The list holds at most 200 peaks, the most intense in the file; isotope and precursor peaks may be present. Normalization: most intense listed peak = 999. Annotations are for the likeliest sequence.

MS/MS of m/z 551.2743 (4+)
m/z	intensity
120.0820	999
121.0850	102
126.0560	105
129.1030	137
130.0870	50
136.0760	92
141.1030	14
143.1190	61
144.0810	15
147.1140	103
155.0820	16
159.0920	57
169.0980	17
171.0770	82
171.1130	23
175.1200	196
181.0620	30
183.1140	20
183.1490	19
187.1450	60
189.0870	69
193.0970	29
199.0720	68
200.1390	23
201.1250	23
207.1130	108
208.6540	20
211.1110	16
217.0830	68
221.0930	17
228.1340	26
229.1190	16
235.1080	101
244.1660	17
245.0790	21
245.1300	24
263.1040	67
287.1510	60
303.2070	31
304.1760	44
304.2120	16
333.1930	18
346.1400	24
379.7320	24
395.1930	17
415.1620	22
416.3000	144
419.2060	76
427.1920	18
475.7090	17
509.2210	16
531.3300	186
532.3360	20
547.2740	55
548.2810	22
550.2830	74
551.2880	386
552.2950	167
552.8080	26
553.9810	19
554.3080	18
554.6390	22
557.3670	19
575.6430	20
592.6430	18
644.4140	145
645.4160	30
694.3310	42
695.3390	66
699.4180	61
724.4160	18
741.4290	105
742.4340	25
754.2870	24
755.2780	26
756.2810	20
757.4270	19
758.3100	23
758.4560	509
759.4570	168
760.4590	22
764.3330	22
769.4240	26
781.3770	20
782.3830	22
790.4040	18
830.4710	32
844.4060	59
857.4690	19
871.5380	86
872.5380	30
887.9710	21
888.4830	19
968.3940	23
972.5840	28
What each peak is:
m/z 120.0820: imm F
m/z 758.4560: y6
m/z 175.1200: y1
m/z 531.3300: y4
m/z 759.4570: y6 isotope
m/z 644.4140: y5
m/z 416.3000: y3
m/z 207.1130: int. SF-CO
m/z 741.4290: y6-NH3
m/z 121.0850: imm F isotope
m/z 235.1080: int. SF
m/z 871.5380: y7
m/z 419.2060: int. DFR
m/z 189.0870: a2
m/z 217.0830: b2
m/z 199.0720: b2-H2O
m/z 263.1040: int. FD
m/z 304.1760: int. FR
m/z 872.5380: y7 isotope
m/z 645.4160: y5 isotope
m/z 972.5840: y8
m/z 228.1340: int. IN
m/z 742.4340: y6-NH3 isotope
m/z 346.1400: b3-H2O
m/z 379.7320: y6 2+
m/z 200.1390: y3-NH3 2+
m/z 201.1250: int. LD-CO
m/z 760.4590: y6 2nd isotope
m/z 764.3330: b6-H2O
m/z 208.6540: y3 2+
m/z 532.3360: y4 isotope
m/z 229.1190: int. LD
m/z 155.0820: int. PG
Candidate: ESFDFRPGM(ox)M(ox)TINLDLKR
Est. probability: 0.90
Could also be: n/a
PTMs: oxidation on M9 and oxidation on M10
Molecular formula: C95H152N26O30S2
Calculated mass: 2201.0609 Da
Explained intensity: 58%
Backbone bonds with an ion: 8 of 17
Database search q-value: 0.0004

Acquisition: Origin (species): Arabidopsis thaliana. Digested with trypsin. Analysis was carried out on Q Exactive.